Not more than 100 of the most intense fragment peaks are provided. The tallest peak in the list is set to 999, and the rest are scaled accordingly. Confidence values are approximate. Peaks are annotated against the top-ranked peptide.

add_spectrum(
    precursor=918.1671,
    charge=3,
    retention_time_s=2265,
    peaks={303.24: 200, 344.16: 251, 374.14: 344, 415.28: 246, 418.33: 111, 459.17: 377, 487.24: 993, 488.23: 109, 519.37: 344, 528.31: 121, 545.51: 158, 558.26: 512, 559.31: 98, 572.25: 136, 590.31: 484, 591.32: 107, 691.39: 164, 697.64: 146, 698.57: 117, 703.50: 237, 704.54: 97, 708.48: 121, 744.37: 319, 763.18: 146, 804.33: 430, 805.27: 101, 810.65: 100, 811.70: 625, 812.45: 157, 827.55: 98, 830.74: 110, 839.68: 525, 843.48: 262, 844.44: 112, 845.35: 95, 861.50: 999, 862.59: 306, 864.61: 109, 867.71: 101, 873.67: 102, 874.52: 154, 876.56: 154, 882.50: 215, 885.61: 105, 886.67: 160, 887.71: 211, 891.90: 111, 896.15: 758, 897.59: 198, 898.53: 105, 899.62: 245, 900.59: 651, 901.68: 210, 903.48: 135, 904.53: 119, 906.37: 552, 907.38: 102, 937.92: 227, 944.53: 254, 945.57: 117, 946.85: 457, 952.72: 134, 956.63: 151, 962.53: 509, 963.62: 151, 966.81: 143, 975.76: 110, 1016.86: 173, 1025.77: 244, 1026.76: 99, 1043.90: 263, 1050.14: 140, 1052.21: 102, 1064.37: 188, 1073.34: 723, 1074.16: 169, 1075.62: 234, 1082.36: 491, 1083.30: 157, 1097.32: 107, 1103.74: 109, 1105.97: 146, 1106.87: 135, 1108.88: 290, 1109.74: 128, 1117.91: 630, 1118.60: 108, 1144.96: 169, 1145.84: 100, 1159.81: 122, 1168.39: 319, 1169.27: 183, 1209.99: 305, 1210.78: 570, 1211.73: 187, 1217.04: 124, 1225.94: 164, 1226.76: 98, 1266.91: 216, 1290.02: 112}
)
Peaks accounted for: 303.24: y2 +QR, 418.33: y3 +D, 519.37: y4 +T, 590.31: y5 +A, 703.50: y6 +I, 861.50: y8 +GT, 962.53: y9 +T, 1075.62: y10 +L, 956.63: y19^2, 1105.97: y21^2 +K(+57.02)L, 1210.78: b12, 839.68: b17^2, 896.15: b18^2 +L, 946.85: b19^2 +T, 1025.77: b21^2 +GT, 1082.36: b22^2 +I, 1117.91: b23^2 +A, 1168.39: b24^2 +T, 1290.02: b26^2 +DQ, 843.48: y8-H2O, 944.53: y9-H2O, 1073.34: b22-H2O^2, 804.33: y7 or b16^2, 591.32: y5 isotope, 704.54: y6 isotope, 844.44: y8-H2O isotope, 862.59: y8 isotope, 945.57: y9-H2O isotope, 963.62: y9 isotope, 1211.73: b12 isotope
Best match: LDGGTVK(+57.02)LAGLQPVAEALTGTIATDQR (35%); or (+57.02)-LDGGTVKLAGLQPVAEALTGTIATDQR (25%); or LD(+57.02)GGTVKLAGLQPVAEALTGTIATDQR (5%)
The doubt is over which residue is modified.
Observed mass: 2751.479 Da

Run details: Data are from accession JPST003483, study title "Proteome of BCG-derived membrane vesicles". Organism of origin: Mycobacterium tuberculosis variant bovis BCG. Recorded for this sample: strain: BCG; material: membrane vesicles; extract: SDS-PAGE in-gel tryptic digest. Proteins were subjected to digestion with trypsin. The instrument in this experiment was LTQ Orbitrap Velos Pro. Fragments were measured at unit resolution, so match them within 0.5 m/z.